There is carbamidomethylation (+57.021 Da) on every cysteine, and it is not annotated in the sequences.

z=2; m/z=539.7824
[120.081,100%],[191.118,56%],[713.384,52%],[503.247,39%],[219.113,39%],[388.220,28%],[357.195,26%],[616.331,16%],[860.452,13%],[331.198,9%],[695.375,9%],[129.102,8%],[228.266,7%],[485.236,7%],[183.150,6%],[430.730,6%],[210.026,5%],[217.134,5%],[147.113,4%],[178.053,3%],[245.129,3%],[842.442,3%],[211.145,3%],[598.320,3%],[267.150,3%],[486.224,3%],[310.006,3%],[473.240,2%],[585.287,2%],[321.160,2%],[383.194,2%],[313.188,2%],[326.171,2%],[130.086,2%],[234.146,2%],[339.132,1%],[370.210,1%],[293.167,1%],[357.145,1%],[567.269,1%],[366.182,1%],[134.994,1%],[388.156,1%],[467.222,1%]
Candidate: AFFPLN[Deamidated]GPSK, almost certain, 99%
Modifications: deamidation on N6
Precursor error: +0.7 ppm
Intensity explained: 93%
Bond coverage: 8 of 9
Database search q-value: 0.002
Observed mass: 1077.550 Da
Residues whose order the peaks leave open: A1-F2
Ion assignments: 120.081: imm. F, 129.102: y1-H2O, 130.086: y1-NH3, 147.113: y1, 183.150: int. PL-CO, 191.118: a2, 211.145: int. PL, 217.134: int. FP-CO, 219.113: b2, 234.146: y2, 245.129: int. FP, 313.188: y3-H2O, 326.171: int. PLN[Deamidated], 331.198: y3, 357.195: y7^2, 366.182: b3, 370.210: y4-H2O, 383.194: int. PLN[Deamidated]G, 388.220: y4, 430.730: y8^2, 473.240: int. FPLN[Deamidated], 485.236: y5-H2O, 486.224: y5-NH3, 503.247: y5, 598.320: y6-H2O, 616.331: y6, 695.375: y7-H2O, 713.384: y7, 842.442: y8-H2O, 860.452: y8

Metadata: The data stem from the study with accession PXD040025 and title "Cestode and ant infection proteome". The sample material stems from Temnothorax nylanderi. Enzyme: trypsin. Instrument = Q Exactive HF; fragmentation = HCD.